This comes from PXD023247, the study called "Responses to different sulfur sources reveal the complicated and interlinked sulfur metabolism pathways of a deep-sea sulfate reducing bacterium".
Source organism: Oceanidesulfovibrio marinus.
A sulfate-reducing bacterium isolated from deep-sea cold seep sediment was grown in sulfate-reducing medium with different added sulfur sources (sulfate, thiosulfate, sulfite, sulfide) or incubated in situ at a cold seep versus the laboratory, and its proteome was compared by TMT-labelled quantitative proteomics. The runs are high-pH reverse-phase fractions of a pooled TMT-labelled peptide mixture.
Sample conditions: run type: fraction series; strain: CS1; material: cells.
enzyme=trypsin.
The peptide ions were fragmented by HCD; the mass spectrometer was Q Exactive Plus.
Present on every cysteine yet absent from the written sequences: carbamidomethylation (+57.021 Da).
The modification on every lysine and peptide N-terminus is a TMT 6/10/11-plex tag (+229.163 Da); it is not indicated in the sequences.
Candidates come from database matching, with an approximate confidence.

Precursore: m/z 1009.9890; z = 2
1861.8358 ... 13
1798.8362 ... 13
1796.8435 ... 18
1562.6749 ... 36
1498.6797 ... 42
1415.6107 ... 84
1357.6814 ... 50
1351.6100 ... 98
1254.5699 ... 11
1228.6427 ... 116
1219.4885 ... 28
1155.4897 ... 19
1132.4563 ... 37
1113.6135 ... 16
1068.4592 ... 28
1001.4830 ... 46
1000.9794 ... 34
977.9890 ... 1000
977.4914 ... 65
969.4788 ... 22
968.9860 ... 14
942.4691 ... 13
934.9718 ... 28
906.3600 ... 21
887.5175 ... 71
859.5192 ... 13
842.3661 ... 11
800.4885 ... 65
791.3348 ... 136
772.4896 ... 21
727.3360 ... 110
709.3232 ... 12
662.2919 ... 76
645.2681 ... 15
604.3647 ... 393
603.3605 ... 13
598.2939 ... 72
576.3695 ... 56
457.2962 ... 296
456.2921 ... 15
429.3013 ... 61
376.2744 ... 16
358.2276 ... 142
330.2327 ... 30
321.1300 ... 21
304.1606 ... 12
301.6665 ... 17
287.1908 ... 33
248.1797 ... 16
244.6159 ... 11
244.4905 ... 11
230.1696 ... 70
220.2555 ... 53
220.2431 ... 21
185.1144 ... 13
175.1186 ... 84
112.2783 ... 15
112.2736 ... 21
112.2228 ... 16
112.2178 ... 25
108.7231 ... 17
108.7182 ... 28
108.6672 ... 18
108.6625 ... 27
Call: GAVFPVSPEDEPNM[+15.9949]ER - 99%
PTMs: oxidation on M14; Molecular formula: C84[13C]4H136N21[15N]O30S; Calculated mass: 2017.9618 Da; Precursor mass error: +0.8 ppm; Cleavages seen: 11 of 15; From protein: GTP cyclohydrolase 1 type 2 homolog (DQK91_07105, A0A6P1ZIW4); Position in protein: 137-152; Protein's organism: Oceanidesulfovibrio marinus; Observed mass: 2017.963 Da; Residues whose order the peaks leave open: P5-V6, P8-E9, P12-M14
Peak annotations: {"y1": 175.12, "tag ion": 230.17, "b1": 287.19, "y2": 304.16, "a2": 330.23, "b2": 358.23, "a3": 429.30, "b3": 457.30, "a4": 576.37, "y5-CH4SO": 598.29, "b4": 604.36, "y5-NH3": 645.27, "y5": 662.29, "y6-CH4SO": 727.34, "a6": 772.49, "y6": 791.33, "b6": 800.49, "y7-CH4SO": 842.37, "a7": 859.52, "b7": 887.52, "y7": 906.36, "p-CH4SO²⁺": 977.99, "p-H2O²⁺": 1000.98, "p-H2O²⁺ iso1": 1001.48, "y9-CH4SO": 1068.46, "b9": 1113.61, "y9": 1132.46, "y10-CH4SO": 1155.49, "y10": 1219.49, "b10": 1228.64, "y12-CH4SO": 1351.61, "b11": 1357.68, "y12": 1415.61, "y13-CH4SO": 1498.68, "y13": 1562.67}